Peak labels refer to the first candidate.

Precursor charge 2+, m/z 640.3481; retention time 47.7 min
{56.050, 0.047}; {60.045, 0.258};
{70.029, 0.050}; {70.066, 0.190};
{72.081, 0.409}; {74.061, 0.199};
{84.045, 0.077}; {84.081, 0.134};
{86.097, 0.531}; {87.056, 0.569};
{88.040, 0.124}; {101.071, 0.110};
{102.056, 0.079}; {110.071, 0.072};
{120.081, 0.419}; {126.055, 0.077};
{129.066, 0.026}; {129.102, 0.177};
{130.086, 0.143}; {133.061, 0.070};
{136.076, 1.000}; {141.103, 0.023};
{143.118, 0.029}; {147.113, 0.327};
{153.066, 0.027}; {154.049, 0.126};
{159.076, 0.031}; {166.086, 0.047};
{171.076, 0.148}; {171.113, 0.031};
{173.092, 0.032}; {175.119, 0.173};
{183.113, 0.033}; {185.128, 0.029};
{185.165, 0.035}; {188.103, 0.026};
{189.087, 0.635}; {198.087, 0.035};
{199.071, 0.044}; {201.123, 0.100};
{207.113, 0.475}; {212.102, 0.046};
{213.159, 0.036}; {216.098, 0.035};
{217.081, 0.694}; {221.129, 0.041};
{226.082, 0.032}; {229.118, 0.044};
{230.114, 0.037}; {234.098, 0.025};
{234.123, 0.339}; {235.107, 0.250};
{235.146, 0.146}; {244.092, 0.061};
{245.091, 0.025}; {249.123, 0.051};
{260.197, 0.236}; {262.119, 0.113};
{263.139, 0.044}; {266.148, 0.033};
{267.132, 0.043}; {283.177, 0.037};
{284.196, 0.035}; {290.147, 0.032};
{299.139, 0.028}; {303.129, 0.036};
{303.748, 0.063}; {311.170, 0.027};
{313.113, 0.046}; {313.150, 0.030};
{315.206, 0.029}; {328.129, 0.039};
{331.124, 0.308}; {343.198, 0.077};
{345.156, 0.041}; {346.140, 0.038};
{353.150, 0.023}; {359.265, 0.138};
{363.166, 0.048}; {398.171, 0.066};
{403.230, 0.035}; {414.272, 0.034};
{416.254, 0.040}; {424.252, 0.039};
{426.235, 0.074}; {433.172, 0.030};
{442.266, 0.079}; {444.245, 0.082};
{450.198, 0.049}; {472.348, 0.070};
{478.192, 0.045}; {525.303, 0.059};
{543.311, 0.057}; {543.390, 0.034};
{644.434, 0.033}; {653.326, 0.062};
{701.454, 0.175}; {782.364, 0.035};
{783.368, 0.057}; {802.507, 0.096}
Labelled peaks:
60.045 → a1
72.081 → V immonium
74.061 → T immonium
84.045 → E-H2O immonium
84.081 → K-NH3 immonium
86.097 → L/I immonium
87.056 → N immonium
102.056 → E immonium
120.081 → F immonium
129.102 → y1-H2O
130.086 → y1-NH3
147.113 → y1
189.087 → a2
199.071 → b2-H2O
212.102 → int GTA-H2O
217.081 → b2
230.114 → int GTA
260.197 → y2
284.196 → int ALV
303.129 → a3
313.113 → b3-H2O
331.124 → b3
343.198 → int GTAL
345.156 → int NFT-H2O
359.265 → y3
363.166 → int NFT
450.198 → a4
472.348 → y4
478.192 → b4
543.390 → y5
644.434 → y6
701.454 → y7
802.507 → y8
Assignment: SENFTGTALVIK [confident]
Formula: C57H94N14O19
Theoretical neutral mass: 1278.6820 Da
Mass error: -0.2 ppm
Matched intensity: 53%
Cleavages seen: 10 of 11
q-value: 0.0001
Taxon: Fructobacillus tropaeoli
Residues the ladder does not order: S1-E2
Probable co-eluting peptide: AYYVESYLDR, 2+, precursor 639.80. Ions: y1 175.119, b2 235.107, y2 290.147, b3 398.171, y3 403.230, y5 653.326, y6 782.364

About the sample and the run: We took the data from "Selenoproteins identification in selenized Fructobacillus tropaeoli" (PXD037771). Taxon: Fructobacillus tropaeoli. Protease used: trypsin. Precursors were fragmented using HCD; instrument: Q Exactive HF.